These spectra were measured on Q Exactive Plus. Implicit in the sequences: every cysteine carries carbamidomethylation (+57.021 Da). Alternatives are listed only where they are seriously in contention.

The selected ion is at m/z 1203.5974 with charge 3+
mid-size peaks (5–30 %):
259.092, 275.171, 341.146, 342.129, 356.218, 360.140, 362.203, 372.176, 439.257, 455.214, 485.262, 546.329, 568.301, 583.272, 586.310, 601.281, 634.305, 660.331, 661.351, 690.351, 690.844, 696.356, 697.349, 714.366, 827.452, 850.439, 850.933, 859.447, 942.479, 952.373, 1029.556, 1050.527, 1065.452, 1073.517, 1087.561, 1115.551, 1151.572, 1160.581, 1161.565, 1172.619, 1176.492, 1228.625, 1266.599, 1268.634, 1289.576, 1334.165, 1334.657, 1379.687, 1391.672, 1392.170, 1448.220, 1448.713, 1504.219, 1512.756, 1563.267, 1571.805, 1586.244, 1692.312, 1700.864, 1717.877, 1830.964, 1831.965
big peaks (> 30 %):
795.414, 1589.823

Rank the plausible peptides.
* LLEETQLDMSEFDNLLQPIIDTCTKDAISAGK (confidence 0.99)

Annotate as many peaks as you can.
y3 +AGK = 275.171, y4 +S = 362.203, y6 +AI = 546.329, y7 +D = 661.351, y10 +CTK = 1050.527, y11 +T = 1151.572, y12 +D = 1266.599, y13 +I = 1379.687, y13^2+ = 690.351, y15 +PI = 1589.823, y15^2+ = 795.414, y16 +Q = 1717.877, y16^2+ = 859.447, y17 +L = 1830.964, y19^2+ +NL = 1029.556, y23^2+ = 1268.634, y24^2+ +M = 1334.165, y25^2+ +D = 1391.672, y26^2+ +L = 1448.220, b3 +LLE = 356.218, b4 +E = 485.262, b5 +T = 586.310, b6 +Q = 714.366, b7 +L = 827.452, b8 +D = 942.479, b9 +M = 1073.517, y15-H2O = 1571.805, y16-NH3 = 1700.864, y16-H2O^2+ = 850.439, y16-NH3^2+ = 850.933, b5-H2O = 568.301, b6-H2O = 696.356, b6-NH3 = 697.349, internal EE = 259.092, internal EET-H2O = 342.129, internal EET = 360.140, internal LEE = 372.176, internal PIID = 439.257, y13^2+ M+1 = 690.844, y24^2+ M+1 = 1334.657, y25^2+ M+1 = 1392.170, y26^2+ M+1 = 1448.713, y17 M+1 = 1831.965